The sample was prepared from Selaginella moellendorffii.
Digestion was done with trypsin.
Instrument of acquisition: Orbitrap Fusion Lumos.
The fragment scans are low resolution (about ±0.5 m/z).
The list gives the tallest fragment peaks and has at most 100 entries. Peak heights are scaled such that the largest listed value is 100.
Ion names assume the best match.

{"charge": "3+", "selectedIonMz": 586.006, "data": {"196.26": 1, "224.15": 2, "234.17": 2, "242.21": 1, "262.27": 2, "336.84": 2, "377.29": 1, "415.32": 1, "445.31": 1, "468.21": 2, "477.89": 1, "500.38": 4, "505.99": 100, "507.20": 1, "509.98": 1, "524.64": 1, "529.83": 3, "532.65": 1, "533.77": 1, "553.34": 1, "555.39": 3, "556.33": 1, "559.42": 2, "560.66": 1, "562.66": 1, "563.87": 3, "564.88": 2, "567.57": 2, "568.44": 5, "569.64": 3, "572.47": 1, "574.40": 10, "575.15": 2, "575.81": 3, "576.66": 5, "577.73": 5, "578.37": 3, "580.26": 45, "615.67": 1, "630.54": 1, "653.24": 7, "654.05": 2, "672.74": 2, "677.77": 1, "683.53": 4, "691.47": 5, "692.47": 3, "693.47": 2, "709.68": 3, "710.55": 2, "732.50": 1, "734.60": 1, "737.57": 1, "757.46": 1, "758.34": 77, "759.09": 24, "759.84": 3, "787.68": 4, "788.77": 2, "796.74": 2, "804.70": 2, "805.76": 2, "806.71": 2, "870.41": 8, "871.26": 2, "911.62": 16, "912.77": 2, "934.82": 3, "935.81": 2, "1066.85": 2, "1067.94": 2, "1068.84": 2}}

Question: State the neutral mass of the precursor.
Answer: M = (m/z − 1.00728) × 3 = 1754.996 Da.

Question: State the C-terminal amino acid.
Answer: K, that is, lysine.

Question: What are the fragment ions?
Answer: 787.68 (y7), 934.82 (y8), 468.21 (y8(2+)), 653.24 (y11(2+)), 758.34 (y13(2+)), 505.99 (y13(3+)), 804.70 (b7-H2O), 788.77 (y7 iso1)

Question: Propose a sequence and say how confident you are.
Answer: QLPLQELFDLNGLKK (0.99)

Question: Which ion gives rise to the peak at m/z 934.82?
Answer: The peak at m/z 934.82 belongs to y8, i.e. the last 8 residues (FDLNGLKK), charge 1+.

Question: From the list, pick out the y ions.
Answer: y7, y8, y11 and y13.

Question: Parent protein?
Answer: dynamin GTPase (SELMODRAFT_171046, D8RFP1), residues 370 to 384; the same sequence is also encoded elsewhere (other genes: 1).

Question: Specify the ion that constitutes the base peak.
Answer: The peak at m/z 505.99 comes from y13(3+), that is, the last 13 residues (PLQELFDLNGLKK), charge 3+.